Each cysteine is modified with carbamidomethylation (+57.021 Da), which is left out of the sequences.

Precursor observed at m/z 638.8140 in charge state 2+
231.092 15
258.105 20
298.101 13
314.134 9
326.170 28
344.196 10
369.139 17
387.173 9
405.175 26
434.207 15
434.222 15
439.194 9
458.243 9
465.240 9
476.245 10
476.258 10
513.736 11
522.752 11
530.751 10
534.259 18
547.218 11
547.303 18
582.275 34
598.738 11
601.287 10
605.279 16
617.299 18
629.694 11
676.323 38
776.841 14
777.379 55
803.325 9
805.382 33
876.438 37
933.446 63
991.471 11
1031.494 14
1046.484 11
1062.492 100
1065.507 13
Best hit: ITEGAEEIQMR (very high)
Mods: none; Elemental formula: C52H89N15O20S; Error: +0.4 ppm; Cleavages seen: 8 of 10; From protein: Acyl-CoA dehydrogenase (CCNA_03567, A0A0H3CCJ4); Residues: 402-412; Taxon: Caulobacter vibrioides; Neutral mass: 1275.613 Da; Residues the ladder does not order: Q9-R11
Annotation:
231.092 15 unassigned
258.105 20 unassigned
298.101 13 unassigned
314.134 9 unassigned
326.170 28 b3-H2O
344.196 10 unassigned
369.139 17 unassigned
387.173 9 unassigned
405.175 26 unassigned
434.207 15 unassigned
434.222 15 y3
439.194 9 unassigned
458.243 9 unassigned
465.240 9 unassigned
476.245 10 unassigned
476.258 10 unassigned
513.736 11 unassigned
522.752 11 y9-H2O++
530.751 10 unassigned
534.259 18 unassigned
547.218 11 unassigned
547.303 18 y4
582.275 34 y10++
598.738 11 unassigned
601.287 10 b6
605.279 16 unassigned
617.299 18 unassigned
629.694 11 unassigned
676.323 38 unassigned
776.841 14 unassigned
777.379 55 unassigned
803.325 9 unassigned
805.382 33 y6
876.438 37 y7
933.446 63 y8
991.471 11 unassigned
1031.494 14 unassigned
1046.484 11 unassigned
1062.492 100 y9
1065.507 13 unassigned

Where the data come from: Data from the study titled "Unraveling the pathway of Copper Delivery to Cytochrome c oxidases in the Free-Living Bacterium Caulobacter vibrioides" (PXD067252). The material is from Caulobacter vibrioides NA1000. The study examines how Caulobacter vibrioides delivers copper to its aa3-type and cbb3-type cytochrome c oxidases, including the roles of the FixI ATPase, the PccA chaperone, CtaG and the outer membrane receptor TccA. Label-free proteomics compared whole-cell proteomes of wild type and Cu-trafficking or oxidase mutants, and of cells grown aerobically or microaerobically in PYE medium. Sample conditions: strain: NA1000; material: whole cells. Protease: trypsin. Instrument for these spectra: timsTOF Pro.